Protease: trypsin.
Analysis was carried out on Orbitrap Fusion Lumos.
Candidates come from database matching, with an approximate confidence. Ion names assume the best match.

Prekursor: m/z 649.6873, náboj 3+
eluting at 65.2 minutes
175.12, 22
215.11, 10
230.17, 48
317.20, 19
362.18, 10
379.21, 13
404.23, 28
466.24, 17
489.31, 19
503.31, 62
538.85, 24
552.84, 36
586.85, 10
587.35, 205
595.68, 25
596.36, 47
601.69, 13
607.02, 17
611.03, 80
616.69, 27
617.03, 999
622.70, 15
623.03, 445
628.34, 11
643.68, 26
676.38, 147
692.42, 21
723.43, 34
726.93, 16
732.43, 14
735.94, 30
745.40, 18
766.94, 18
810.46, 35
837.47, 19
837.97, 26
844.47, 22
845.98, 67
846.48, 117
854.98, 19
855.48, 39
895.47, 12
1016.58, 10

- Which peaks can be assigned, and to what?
  175.12 y1 +R, 379.21 y3 +FG, 466.24 y4 +S, 676.38 y6 +PL, 317.20 b1 +[TMT6plex]-S, 404.23 b2 +S, 503.31 b5²⁺ +PFK[TMT6plex], 552.84 b6²⁺ +V, 215.11 y2-NH3, 362.18 y3-NH3, 745.40 y7-H3PO4, 844.47 y8-H3PO4, 723.43 y11-H3PO4²⁺, 766.94 y12-H3PO4²⁺, 587.35 b7-H3PO4²⁺, 692.42 b9-H3PO4²⁺, 735.94 b10-H3PO4²⁺, 617.03 precursor-H3PO4³⁺, 643.68 precursor-H2O³⁺, 230.17 whole tag

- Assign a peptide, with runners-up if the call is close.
  [TMT6plex]-SSPFK[TMT6plex]VS[Phospho]PLSFGR - almost certain, 99%

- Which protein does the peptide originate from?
  Caveolae-associated protein 2 (Cavin2, Q63918), residues 287 to 299.

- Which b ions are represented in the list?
  b1, b2, b5 and b6.

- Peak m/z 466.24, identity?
  m/z 466.24 is assigned as y4, that is, the last 4 residues (SFGR), charge 1+.

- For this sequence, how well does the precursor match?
  Calc. m/z 649.6884, error -1.6 ppm.